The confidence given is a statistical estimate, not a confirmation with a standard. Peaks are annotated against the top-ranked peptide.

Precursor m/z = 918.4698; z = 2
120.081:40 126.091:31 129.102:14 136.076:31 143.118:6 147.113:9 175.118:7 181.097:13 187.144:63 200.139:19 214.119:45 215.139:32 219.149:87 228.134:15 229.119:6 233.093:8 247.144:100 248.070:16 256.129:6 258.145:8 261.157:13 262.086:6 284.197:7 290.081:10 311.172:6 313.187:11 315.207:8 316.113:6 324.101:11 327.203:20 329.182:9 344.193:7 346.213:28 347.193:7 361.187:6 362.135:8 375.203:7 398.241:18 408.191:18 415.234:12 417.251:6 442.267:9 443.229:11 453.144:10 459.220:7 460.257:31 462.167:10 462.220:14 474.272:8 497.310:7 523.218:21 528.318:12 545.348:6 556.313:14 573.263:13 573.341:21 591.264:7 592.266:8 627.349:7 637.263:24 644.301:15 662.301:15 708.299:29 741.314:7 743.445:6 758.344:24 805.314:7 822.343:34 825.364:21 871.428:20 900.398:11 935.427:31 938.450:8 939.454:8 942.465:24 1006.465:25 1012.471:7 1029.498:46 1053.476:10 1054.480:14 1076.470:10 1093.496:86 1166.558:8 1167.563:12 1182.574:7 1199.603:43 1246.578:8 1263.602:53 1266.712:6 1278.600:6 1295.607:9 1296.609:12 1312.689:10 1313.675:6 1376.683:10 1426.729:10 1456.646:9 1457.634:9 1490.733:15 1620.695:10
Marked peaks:
m/z 120.081: immonium F
m/z 126.091: immonium K(ac)-NH3
m/z 129.102: y1-H2O
m/z 143.118: immonium K(ac)
m/z 147.113: y1
m/z 200.139: int NI-CO
m/z 214.119: int VN
m/z 219.149: a2
m/z 228.134: int NI
m/z 247.144: b2
m/z 258.145: int K(ac)S
m/z 261.157: y2
m/z 262.086: int M(ox)N
m/z 284.197: int IK(ac)
m/z 311.172: int K(ac)SA-H2O
m/z 313.187: int VVN
m/z 327.203: int VNI
m/z 329.182: int K(ac)SA
m/z 344.193: y3-CH4SO
m/z 346.213: b3
m/z 398.241: int NIK(ac)
m/z 408.191: y3
m/z 442.267: int IK(ac)SA
m/z 443.229: b4-NH3
m/z 459.220: y4-CH4SO
m/z 460.257: b4
m/z 497.310: int VNIK(ac)
m/z 523.218: y4
m/z 545.348: a5
m/z 556.313: b5-NH3
m/z 573.263: y5-CH4SO
m/z 573.341: b5
m/z 637.263: y5
m/z 644.301: y6-CH4SO
m/z 708.299: y6
m/z 743.445: b6
m/z 758.344: y7-CH4SO
m/z 805.314: y7-NH3
m/z 822.343: y7
m/z 871.428: y8-CH4SO
m/z 935.427: y8
m/z 942.465: y9-CH4SO
m/z 1006.465: y9
m/z 1029.498: y10-CH4SO
m/z 1076.470: y10-NH3
m/z 1093.496: y10
m/z 1199.603: y11-CH4SO
m/z 1246.578: y11-NH3
m/z 1263.602: y11
m/z 1312.689: y12-CH4SO
m/z 1376.683: y12
m/z 1426.729: y13-CH4SO
m/z 1490.733: y13
Hits:
  FVVNIK(ac)SALNANDM(ox)NK, 0.90
Modifications: acetylation on K6 and oxidation on M14 | Theoretical neutral mass: 1834.9247 Da | Precursor error: +0.2 ppm | Backbone bonds with an ion: 14 of 15 | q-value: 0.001

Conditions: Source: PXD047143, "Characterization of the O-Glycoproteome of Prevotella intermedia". Taxon: Prevotella intermedia ATCC 25611 = DSM 20706. Sample conditions: strain: ATCC 25611. The proteins had been digested by trypsin. MS/MS acquired on Orbitrap Fusion Lumos.